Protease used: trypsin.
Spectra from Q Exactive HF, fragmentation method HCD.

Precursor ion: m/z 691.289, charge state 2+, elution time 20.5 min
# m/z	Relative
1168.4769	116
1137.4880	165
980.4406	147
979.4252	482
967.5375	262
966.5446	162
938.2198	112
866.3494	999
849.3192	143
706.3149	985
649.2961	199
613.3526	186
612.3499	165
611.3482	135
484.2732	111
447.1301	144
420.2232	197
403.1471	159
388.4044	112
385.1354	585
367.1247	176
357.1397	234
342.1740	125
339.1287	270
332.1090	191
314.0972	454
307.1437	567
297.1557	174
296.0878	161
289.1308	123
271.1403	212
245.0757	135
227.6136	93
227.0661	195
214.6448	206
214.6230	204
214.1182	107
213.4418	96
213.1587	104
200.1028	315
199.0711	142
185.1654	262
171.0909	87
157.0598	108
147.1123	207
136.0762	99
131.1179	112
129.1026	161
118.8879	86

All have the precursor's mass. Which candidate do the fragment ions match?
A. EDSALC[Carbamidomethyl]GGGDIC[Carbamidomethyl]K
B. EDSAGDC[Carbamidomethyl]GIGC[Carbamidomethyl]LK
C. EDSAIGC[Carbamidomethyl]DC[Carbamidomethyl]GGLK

The answer is A. The counts of b and y ions that match are 11 for A, 7 for B and 8 for C.

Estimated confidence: 0.99
Matched peaks: 866.35: y8, 706.31: y7, 385.14: b4-H2O, 307.14: y2, 979.43: y9, 314.10: b3-H2O, 147.11: y1, 649.30: y6, 420.22: y3, 227.07: b2-H2O, 332.11: b3, 1137.49: y11, 129.10: y1-H2O, 403.15: b4, 849.32: y8-NH3, 245.08: b2, 289.13: y2-H2O